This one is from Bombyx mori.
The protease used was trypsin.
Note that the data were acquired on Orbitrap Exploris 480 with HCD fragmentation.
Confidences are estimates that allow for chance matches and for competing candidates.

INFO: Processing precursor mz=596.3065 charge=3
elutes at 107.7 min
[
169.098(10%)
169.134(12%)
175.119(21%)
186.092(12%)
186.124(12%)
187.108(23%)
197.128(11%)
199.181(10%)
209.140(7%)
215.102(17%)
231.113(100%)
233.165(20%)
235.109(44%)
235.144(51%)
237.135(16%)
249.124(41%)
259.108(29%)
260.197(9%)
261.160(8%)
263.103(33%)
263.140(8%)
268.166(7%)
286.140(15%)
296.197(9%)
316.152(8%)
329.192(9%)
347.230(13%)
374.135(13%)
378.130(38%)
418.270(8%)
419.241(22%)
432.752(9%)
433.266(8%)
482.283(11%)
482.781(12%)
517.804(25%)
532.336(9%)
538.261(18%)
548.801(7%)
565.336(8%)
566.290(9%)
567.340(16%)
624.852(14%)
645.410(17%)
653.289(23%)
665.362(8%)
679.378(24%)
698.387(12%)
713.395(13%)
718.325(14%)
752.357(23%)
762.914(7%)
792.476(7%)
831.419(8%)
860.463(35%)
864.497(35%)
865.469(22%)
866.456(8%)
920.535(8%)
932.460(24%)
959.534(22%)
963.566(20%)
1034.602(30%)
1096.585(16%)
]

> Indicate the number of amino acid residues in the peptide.
15 residues long.

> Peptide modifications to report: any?
Yes. Modification(s): carbamidomethylation on K9.

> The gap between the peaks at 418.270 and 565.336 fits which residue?
Taking the difference yields 147.066, in agreement with phenylalanine (F), residue mass 147.068.

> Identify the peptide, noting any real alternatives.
{"EFDFDVAVK[+57.0215]NFASLK": 0.90}

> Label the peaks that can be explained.
a2 = 249.12, b2-H2O = 259.11, y2 = 260.20, int. DVA = 286.14, y3 = 347.23, b3-H2O = 374.14, int. DFD = 378.13, y4 = 418.27, y7++ = 432.75, y8++ = 482.28, y8++ isotope = 482.78, y9++ = 517.80, y5 = 565.34, y10++ = 567.34, y11++ = 624.85, y6 = 679.38, y12++ = 698.39, y7 = 864.50, y8 = 963.57, y9 = 1034.60

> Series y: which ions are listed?
y2, y3, y4, y5, y6, y7, y8, y9, y10, y11 and y12.

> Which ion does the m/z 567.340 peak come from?
The peak at m/z 567.340 comes from y10++, that is, the last 10 residues (VAVKNFASLK), charge 2+.

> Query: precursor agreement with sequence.
+2.2 ppm, based on a calculated m/z of 596.3052.